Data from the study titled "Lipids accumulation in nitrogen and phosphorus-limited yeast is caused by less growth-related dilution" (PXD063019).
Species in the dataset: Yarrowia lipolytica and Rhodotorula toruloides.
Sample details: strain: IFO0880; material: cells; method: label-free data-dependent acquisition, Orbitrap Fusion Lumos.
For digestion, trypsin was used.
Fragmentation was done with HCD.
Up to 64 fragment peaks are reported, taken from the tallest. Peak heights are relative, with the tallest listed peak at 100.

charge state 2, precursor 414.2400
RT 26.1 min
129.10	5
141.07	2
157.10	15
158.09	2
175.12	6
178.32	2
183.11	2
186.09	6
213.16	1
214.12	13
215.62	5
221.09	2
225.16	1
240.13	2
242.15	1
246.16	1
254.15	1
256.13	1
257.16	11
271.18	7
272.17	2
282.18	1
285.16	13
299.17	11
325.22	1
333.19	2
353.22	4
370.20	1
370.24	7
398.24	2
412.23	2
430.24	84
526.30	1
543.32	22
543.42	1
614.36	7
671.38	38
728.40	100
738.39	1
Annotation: y1+ at 175.12, y2+ at 246.16, y3+ at 333.19, y4+ at 430.24, y4++ at 215.62, y5+ at 543.32, y5++ at 272.17, y6+ at 614.36, y7+ at 671.38, y8+ at 728.40, b2+ at 157.10, b3+ at 214.12, b4+ at 285.16, b5+ at 398.24, y1-NH3+ at 158.09, y4-H2O+ at 412.23, y5-NH3+ at 526.30, y6-NH3++ at 299.17, a2+ at 129.10, a4+ at 257.16, a5+ at 370.24, internal GGA at 186.09, internal GAL at 242.15, internal PSA at 256.13, internal ALP at 282.18
Potential peptides: {"VGGALPSAR": "99%"}
Molecular formula: C35H62N12O11
Error: -0.8 ppm
Bond coverage: 8 of 8
Precursor neutral mass: 826.465 Da
Stretches of unproven order: none